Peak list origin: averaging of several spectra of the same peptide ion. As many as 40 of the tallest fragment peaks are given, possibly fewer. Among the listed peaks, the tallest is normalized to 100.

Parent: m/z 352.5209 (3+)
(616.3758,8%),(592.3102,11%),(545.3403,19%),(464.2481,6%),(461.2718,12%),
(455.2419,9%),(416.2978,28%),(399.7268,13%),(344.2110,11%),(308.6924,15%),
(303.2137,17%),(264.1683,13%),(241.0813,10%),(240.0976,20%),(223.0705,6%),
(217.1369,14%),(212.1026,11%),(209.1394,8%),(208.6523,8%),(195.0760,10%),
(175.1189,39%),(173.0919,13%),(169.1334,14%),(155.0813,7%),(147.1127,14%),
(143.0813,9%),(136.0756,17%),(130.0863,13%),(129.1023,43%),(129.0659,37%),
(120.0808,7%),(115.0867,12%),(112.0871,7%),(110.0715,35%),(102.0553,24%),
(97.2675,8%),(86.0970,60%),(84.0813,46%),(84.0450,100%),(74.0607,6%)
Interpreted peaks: 175.1189 -> y_1 +R, 303.2137 -> y_2 +K, 416.2978 -> y_3 +L, 208.6523 -> y_3^2, 545.3403 -> y_4 +E, 616.3758 -> y_5 +A, 308.6924 -> y_5^2, 344.2110 -> y_6^2 +A, 240.0976 -> b_2 +E(-18.01)Q, 264.1683 -> y_4-18^2, 399.7268 -> y_7-18^2, 464.2481 -> y_8-17^2, 223.0705 -> b_2-17, 84.0450 -> a_1, 212.1026 -> a_2, 115.0867 -> int AA-28, 143.0813 -> int AA, 84.0813 -> imm. K-17, 86.0970 -> imm. L/I, 102.0553 -> imm. E, 112.0871 -> imm. R-17
Candidate: E(-18.01)QEAAELKR
Confidence: very strong, 99%
Elemental formula: C44H74N14O16 | Taxon: Escherichia coli | Order taken from the database: E1-Q2

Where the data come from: The biological source of the sample is Escherichia coli. Fragmentation mode: HCD.